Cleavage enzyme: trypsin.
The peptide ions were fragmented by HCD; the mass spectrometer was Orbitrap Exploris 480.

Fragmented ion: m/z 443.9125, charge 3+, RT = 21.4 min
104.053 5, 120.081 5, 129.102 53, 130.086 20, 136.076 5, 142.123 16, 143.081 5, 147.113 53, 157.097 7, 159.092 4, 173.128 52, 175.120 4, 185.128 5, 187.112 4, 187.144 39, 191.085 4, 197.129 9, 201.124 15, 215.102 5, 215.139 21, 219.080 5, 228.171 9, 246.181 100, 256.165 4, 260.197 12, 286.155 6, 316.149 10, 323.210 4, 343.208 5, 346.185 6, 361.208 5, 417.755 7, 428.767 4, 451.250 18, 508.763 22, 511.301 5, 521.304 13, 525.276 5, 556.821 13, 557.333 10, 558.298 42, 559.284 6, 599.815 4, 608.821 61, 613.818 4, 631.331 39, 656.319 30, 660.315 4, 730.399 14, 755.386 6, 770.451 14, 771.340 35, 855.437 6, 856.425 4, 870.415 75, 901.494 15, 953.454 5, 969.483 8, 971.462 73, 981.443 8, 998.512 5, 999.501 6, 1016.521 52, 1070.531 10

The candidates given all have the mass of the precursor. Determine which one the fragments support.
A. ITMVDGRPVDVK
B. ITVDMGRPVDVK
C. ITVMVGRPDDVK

The peptide is ITVDMGRPVDVK (B). b and y ions with a match: 9 for A, 12 for B and 8 for C.

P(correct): 99%
Annotated peaks:
104.053 → imm M
129.102 → y1-H2O+
130.086 → y1-NH3+
147.113 → y1+
173.128 → internal TV-CO
187.144 → a2+
197.129 → b2-H2O+
201.124 → internal TV
215.102 → internal VD
215.139 → b2+
228.171 → y2-H2O+
246.181 → y2+
316.149 → internal TVD
361.208 → y3+
451.250 → y8++
508.763 → y9++
557.333 → y5+
558.298 → y10++
599.815 → y11-H2O++
608.821 → y11++
755.386 → b7-H2O+
770.451 → y7+
901.494 → y8+
998.512 → y9-H2O+
999.501 → y9-NH3+
1016.521 → y9+